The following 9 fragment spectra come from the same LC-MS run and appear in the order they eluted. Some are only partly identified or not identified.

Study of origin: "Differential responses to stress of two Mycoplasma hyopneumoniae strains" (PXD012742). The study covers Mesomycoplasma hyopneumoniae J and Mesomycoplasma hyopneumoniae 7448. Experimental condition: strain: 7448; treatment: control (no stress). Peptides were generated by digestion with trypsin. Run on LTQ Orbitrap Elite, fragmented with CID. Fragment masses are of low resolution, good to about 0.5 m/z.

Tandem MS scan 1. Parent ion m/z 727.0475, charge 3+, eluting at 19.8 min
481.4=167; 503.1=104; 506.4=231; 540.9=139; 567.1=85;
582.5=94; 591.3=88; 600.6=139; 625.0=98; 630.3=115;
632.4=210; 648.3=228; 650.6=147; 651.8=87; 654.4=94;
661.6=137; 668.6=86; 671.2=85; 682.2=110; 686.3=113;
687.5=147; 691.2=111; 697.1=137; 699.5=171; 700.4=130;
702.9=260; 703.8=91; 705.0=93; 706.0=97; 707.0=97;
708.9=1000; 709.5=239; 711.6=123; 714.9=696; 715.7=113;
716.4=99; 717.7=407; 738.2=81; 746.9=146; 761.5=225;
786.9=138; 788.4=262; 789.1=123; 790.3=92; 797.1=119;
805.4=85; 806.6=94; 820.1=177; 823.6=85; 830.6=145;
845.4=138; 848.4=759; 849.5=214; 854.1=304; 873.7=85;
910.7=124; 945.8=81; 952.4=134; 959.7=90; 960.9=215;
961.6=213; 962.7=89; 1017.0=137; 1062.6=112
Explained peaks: 632.4 y5; 761.5 y6 +E; 848.4 y7 +S; 961.6 y8 +L; 1062.6 y9 +T; 746.9 y13++; 854.1 y15++ +TI; 709.5 b13++; 959.7 b17++; 910.7 y16++ or b8-H2O; 849.5 y7 iso1; 962.7 y8 iso1
Candidate: EQTITIKNTSTLSEEEINK as its M+1 isotope
Probability: 98%
Alternatives: none
Molecular formula: C91H156N24O37 | Protein match: Chaperone protein DnaK (dnaK, Q4AAR4) | Protein positions: 468-486

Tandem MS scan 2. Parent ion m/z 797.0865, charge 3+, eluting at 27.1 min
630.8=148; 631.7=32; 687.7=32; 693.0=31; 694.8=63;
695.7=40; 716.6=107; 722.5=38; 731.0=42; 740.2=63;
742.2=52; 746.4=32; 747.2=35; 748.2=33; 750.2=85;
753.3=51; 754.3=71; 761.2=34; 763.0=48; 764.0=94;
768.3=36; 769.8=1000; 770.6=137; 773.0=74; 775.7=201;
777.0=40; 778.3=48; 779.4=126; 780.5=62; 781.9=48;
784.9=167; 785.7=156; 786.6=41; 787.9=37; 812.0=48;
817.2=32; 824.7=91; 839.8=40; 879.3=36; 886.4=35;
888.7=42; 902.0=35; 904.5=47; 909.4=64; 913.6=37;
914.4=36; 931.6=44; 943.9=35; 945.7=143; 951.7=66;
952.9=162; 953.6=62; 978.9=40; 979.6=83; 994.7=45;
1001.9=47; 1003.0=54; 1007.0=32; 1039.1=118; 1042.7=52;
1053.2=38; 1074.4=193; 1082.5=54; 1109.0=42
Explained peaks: none
Candidate: no confident match

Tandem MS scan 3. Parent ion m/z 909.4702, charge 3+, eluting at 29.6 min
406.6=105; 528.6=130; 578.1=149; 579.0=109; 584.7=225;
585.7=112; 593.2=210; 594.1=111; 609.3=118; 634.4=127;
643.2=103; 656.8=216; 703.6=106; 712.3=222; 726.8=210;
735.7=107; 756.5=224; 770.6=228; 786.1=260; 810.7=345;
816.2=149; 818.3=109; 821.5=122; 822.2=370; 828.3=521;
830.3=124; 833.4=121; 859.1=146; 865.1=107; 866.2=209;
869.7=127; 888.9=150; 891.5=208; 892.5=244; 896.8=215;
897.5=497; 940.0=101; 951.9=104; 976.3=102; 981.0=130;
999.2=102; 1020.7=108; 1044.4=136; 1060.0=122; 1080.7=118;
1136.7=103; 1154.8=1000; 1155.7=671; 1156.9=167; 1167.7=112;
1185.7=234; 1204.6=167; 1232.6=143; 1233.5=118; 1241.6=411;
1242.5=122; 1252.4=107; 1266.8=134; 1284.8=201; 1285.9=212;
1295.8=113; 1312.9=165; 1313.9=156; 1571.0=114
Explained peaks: 609.3 y5; 756.5 y6 +F; 869.7 y7 +L; 1154.8 y10 +PTS; 578.1 y10++; 1312.9 y12 +GT; 770.6 y14++ +VQ; 1241.6 y22++; 866.2 y23+++ +N; 1185.7 b10; 1284.8 b11 +V; 643.2 b11++; 735.7 b13++ +QG; 1571.0 b14 +T; 786.1 b14++; 1204.6 b21++; 1136.7 y10-H2O; 1295.8 y12-NH3; 818.3 y15-H2O++; 1167.7 b10-H2O; 1266.8 b11-H2O; 976.3 b18-H2O++; 1252.4 b22-H2O++; 1155.7 y10 iso1; 1313.9 y12 iso1
Candidate: ENPNFARENLVQGTPTSLFYKNGK as its M+2 isotope
Probability: 75%
Alternatives: ENPNFARENLVQ(+0.98)GTPTSLFYKNGK as its M+1 isotope, 10%; other, 15%
Protein match: Putative thioredoxin (MHJ_0380, Q4A9V3) | Protein positions: 62-85

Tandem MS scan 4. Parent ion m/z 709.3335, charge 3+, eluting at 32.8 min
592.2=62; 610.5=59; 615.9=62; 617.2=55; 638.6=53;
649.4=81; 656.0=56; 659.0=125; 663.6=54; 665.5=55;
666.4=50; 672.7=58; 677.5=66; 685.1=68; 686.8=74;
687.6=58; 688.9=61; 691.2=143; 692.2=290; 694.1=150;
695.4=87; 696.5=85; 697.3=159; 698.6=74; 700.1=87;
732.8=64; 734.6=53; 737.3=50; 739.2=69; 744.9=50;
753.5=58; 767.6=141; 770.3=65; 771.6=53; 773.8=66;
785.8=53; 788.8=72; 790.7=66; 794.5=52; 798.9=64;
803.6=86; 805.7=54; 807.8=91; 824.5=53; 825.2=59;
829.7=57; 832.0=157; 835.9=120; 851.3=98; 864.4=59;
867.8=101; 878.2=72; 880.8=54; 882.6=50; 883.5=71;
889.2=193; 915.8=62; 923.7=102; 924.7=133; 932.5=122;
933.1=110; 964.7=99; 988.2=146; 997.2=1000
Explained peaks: 592.2 y5; 867.8 y14++; 924.7 y15++ +L; 933.1 b15++; 997.2 b16++ +E; 851.3 b7-NH3
Candidate: YN(+0.98)LSFKNDKLYFNESEN
Probability: 50%
Alternatives: YNLSFKNDKLYFNESEN as its M+1 isotope, 30%; other, 20%
Protein match: ATP-dependent protease binding protein (clpB, Q4A8R1) | Protein positions: 676-692

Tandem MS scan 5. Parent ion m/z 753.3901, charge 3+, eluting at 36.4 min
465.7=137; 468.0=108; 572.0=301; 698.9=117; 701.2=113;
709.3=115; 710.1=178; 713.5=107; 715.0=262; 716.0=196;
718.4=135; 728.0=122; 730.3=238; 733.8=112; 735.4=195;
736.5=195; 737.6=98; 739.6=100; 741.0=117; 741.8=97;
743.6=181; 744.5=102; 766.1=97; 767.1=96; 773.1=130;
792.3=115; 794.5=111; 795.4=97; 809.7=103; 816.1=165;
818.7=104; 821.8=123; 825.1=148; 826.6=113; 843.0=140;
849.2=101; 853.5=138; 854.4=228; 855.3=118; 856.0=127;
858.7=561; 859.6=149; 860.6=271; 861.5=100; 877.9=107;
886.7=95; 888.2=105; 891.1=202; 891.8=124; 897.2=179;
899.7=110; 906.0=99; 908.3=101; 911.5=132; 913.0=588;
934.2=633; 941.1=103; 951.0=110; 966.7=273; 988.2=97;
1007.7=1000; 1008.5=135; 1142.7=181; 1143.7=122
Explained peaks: 1142.7 y10; 572.0 y10++; 710.1 y12++ +LY; 825.1 y14++ +DD; 860.6 y15++ +A; 934.2 y16++ +F; 1007.7 y17++ +F; 715.0 b12++ or y18+++; 1143.7 y10 iso1
Candidate: DKFFADDLYPDTKDNILVK as its M+1 isotope
Probability: 99%
Alternatives: none
Molecular formula: C104H157N23O33 | Protein match: Adhesin (MHJ_0194, Q4AAD6) | Protein positions: 433-451

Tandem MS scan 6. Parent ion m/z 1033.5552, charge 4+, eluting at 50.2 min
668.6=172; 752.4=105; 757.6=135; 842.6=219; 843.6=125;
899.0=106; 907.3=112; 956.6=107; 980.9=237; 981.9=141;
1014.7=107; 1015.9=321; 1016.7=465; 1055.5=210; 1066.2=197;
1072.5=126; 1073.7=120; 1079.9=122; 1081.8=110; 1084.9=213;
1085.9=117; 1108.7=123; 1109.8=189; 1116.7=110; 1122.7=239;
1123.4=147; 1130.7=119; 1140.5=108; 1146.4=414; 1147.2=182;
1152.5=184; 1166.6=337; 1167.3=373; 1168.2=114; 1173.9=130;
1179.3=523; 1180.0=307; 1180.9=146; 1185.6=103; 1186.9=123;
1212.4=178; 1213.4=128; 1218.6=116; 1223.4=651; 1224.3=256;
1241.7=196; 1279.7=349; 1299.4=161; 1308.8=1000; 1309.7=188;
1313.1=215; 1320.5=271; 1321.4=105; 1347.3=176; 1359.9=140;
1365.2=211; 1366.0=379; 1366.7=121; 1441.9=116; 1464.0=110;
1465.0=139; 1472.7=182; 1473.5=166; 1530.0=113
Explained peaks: 752.4 y6; 1055.5 y9 +TSD; 1016.7 y18++; 1066.2 y19++ +V; 1109.8 y20++ +S; 1167.3 y21++ +D; 1308.8 y24++ +GLI; 1365.2 y25++ +L; 1472.7 y27++ +SQ; 1072.5 b10; 1185.6 b11 +I; 757.6 b14++ +SQL; 842.6 b16++ +GL; 899.0 b17++ +I; 956.6 b18++ or b9-NH3
Candidate: YRGVNPTQGVISQLGLIDSVAFKPSIAN(+0.98)FTSDYQSVKK as its M+2 isotope
Probability: 85%
Alternatives: other, 15%
Molecular formula: C186H294N48O58 | Protein match: Putative P216 surface protein (MHJ_0493, Q4A9J2) | Protein positions: 34-71

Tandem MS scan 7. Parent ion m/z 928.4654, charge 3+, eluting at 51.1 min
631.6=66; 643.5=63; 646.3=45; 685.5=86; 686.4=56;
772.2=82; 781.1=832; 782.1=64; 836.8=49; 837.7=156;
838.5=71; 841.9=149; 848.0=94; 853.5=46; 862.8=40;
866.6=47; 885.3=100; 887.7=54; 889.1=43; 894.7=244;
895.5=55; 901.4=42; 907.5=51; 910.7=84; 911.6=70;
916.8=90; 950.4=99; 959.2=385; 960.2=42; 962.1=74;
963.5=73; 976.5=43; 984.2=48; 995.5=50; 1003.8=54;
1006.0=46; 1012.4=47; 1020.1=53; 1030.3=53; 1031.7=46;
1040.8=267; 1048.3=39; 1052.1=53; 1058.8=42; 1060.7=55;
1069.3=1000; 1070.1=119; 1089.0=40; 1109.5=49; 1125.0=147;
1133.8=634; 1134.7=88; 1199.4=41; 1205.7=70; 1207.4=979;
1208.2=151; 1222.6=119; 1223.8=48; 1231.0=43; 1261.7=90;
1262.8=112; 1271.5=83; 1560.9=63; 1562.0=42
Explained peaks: 643.5 y5; 1261.7 y10; 1560.9 y13 +PSD; 781.1 y13++; 837.7 y14++ +L; 894.7 y15++ +N; 959.2 y16++ +E; 1040.8 y17++ +Y; 1069.3 y18++ +G; 1133.8 y19++ +E; 1207.4 y20++ +F; 1271.5 y21++ +Q; 848.0 y21+++; 646.3 b6; 866.6 b8 +GY; 995.5 b9 +E; 1109.5 b10 +N; 1222.6 b11 +L; 841.9 y21-H2O+++; 1223.8 b11 iso1; 1562.0 y13 iso1
Candidate: AGLQFEGYENLPSDFNLEDLKNIR as its M+1 isotope
Probability: 60%
Alternatives: AGLQFEGYENLPSDFN(+0.98)LEDLKNIR, 25%; AGLQFEGYEN(+0.98)LPSDFNLEDLKNIR, 10%
Protein match: Putative P216 surface protein (MHJ_0493, Q4A9J2) | Protein positions: 699-722

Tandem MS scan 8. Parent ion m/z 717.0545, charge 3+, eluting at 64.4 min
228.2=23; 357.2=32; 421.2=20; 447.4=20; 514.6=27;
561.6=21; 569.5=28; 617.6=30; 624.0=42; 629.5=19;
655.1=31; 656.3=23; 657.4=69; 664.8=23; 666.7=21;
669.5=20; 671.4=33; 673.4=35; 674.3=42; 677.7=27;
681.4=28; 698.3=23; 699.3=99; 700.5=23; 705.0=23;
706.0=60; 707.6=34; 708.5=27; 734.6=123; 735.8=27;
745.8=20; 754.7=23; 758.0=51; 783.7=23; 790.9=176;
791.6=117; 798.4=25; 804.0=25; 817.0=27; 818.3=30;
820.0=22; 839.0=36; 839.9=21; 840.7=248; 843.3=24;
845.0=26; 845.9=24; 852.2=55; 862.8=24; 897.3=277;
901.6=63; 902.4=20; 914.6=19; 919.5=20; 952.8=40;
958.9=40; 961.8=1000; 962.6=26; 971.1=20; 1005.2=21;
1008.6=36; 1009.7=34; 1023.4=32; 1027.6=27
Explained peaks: 447.4 y4; 914.6 b9; 1027.6 b10 +I; 897.3 b9-NH3
Candidate: NKEDSGLGLILWDFLVNSK as its M+1 isotope
Probability: 45%
Alternatives: N(+0.98)KEDSGLGLILWDFLVNSK, 10%; other, 45%

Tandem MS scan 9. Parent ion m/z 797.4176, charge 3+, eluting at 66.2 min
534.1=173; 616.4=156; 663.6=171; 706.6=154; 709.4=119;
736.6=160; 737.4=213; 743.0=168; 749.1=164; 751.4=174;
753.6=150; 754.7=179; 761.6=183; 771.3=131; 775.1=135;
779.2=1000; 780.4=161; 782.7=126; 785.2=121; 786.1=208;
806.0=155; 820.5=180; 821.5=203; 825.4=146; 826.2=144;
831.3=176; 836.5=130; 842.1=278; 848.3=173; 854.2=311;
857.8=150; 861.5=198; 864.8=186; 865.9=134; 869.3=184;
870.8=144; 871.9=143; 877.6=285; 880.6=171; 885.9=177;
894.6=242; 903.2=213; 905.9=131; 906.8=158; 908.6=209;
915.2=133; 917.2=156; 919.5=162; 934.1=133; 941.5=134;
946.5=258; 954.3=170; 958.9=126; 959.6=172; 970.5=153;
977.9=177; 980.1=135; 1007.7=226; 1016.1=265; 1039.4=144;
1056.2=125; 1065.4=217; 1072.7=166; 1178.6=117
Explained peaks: 616.4 y6; 779.2 y7 +Y; 836.5 y8 +G; 857.8 y15++; 1178.6 b11; 806.0 b15++; 1072.7 b20++; 959.6 y17++ or b18++; 1016.1 y18++ or b19++; 780.4 y7 iso1
Candidate: SALSLGFEPYLIFDGYSGIIAR as its M+1 isotope
Probability: 55%
Alternatives: other, 45%